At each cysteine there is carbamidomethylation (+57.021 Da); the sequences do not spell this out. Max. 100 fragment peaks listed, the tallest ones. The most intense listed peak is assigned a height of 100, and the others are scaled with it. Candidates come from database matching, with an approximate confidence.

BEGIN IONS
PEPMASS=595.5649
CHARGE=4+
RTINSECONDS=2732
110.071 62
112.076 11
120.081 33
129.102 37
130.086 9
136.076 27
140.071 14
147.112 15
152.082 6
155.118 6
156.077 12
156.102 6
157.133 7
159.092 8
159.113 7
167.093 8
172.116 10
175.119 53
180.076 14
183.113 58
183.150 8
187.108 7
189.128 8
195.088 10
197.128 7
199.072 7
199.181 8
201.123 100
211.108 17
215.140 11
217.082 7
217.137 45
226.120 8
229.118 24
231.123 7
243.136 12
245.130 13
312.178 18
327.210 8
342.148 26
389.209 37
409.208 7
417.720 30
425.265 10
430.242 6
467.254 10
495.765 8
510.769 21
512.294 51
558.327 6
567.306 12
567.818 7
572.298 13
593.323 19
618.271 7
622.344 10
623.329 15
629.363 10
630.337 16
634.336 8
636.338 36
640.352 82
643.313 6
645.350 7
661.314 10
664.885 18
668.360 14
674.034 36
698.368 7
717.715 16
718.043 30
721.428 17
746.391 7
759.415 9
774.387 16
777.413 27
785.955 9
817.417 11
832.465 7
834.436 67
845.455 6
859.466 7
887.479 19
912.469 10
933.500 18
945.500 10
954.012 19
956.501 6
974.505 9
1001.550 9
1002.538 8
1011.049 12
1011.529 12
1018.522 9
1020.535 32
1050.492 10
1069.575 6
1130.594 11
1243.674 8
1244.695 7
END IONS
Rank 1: EVMLENFRNLLSVGHQSLHR - 0.99
Mods: none
Molecular formula: C103H167N33O30S
Calculated mass: 2378.2277 Da
Precursor error: +1.2 ppm
Measured neutral mass: 2378.230 Da
Order not fixed by the main ion series: E1-V2, F7-L10
Annotation:
a2	201.123
y5	640.352
y7	834.436
imm(H)	110.071
y1	175.119
y4	512.294
int. ML-CO	217.137
y6 2+	389.209
y16 3+	636.338
y17 3+	674.034
imm(F)	120.081
y9	1020.535
y7 2+	417.720
y18 3+ M+1	718.043
y6	777.413
b3-H2O	342.148
b2	229.118
y9 2+	510.769
y15 3+	593.323
y16 2+	954.012
y8	933.500
y2	312.178
b2-H2O	211.108
y18 3+	717.715
b16 3+	623.329
int. ML	245.130
int. LE	243.136
y10 2+	567.306
int. LE-CO	215.140
y7-NH3	817.417
int. GH	195.088
y3	425.265
y5-H2O	622.344
y8 2+	467.254
y16-NH3 2+	945.500
y17-H2O 2+	1001.550
int. GH-CO	167.093
int. SV	187.108
y14 2+	832.465
int. SV-CO	159.113
y7-NH3 2+	409.208

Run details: Recorded for this sample: run type: standard. Precursor fragmentation: HCD. Origin: chemical peptide synthesis.